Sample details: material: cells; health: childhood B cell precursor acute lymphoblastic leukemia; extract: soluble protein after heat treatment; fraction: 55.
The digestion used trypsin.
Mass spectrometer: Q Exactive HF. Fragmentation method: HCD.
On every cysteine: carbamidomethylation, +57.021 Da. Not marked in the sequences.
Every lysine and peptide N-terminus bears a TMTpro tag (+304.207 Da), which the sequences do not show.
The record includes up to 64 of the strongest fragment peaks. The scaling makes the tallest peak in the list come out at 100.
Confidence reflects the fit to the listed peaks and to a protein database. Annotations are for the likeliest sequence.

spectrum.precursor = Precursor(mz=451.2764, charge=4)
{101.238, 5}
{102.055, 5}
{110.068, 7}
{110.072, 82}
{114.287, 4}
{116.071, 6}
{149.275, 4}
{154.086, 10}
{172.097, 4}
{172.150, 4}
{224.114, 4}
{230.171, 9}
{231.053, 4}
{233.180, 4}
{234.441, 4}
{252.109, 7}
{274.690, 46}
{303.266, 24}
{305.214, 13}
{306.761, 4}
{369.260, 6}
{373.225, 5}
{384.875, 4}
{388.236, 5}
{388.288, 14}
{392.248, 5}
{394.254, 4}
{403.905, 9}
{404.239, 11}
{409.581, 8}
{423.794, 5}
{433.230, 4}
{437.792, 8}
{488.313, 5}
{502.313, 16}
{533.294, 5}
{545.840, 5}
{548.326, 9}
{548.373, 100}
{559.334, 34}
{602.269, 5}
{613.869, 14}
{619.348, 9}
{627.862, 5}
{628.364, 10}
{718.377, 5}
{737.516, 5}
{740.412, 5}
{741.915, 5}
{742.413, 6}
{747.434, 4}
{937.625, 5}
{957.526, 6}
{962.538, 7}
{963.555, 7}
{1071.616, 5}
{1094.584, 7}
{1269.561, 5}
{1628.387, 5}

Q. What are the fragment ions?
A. 102.06 is Imm-E, 110.07 is Imm-H, 224.11 is internal NH-CO, 252.11 is internal NH, 274.69 is y2^2, 305.21 is intact tag, 369.26 is b1^2, 373.23 is b4^3, 437.79 is b2^2, 502.31 is b3^2, 533.29 is y6^2, 548.37 is y2, 559.33 is b4^2, 619.35 is b5-NH3^2, 627.86 is b5^2, 737.52 is b1

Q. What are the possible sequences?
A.
  KHENHPK | 0.90

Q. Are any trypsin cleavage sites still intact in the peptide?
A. The peptide has 1, after K1.

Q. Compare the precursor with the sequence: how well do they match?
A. A theoretical m/z of 451.2768 puts the error at -0.9 ppm.

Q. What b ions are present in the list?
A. b1, b2, b3, b4 and b5.

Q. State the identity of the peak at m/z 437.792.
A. What appears at m/z 437.792 is b2^2, namely the first 2 residues (KH), charge 2+.